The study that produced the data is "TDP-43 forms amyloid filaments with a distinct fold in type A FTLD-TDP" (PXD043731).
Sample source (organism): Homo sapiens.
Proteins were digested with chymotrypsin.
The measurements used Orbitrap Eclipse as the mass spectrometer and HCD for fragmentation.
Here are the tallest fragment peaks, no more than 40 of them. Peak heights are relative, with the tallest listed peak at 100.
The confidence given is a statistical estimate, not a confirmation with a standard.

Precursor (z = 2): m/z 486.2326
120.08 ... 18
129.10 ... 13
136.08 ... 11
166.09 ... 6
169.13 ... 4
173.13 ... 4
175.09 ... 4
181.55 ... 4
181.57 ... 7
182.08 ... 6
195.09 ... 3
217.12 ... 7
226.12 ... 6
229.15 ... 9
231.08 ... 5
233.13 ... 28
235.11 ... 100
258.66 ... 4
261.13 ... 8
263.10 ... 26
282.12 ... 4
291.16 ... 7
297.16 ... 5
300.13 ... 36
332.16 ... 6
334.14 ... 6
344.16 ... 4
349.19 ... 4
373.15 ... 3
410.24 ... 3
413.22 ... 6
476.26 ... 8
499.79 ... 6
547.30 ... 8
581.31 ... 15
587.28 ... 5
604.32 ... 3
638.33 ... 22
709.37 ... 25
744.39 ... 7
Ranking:
1) DFAGPAIHGS, probability 0.99
Calculated mass: 970.4508 Da | Matched intensity: 63% | Bonds covered: 5 of 9 | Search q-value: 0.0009 | Neutral mass: 970.451 Da | Termini: one end was not made by the enzyme
Annotated peaks: 300.13 is y(3), 413.22 is y(4), 581.31 is y(6), 291.16 is y(6)²⁺, 638.33 is y(7), 709.37 is y(8), 263.10 is b(2), 334.14 is b(3), 282.12 is y(3)-H2O, 373.15 is b(4)-H2O, 235.11 is a(2), 195.09 is internal HG, 226.12 is internal AGP, 297.16 is internal AGPA, 476.26 is internal PAIHG, 120.08 is F immonium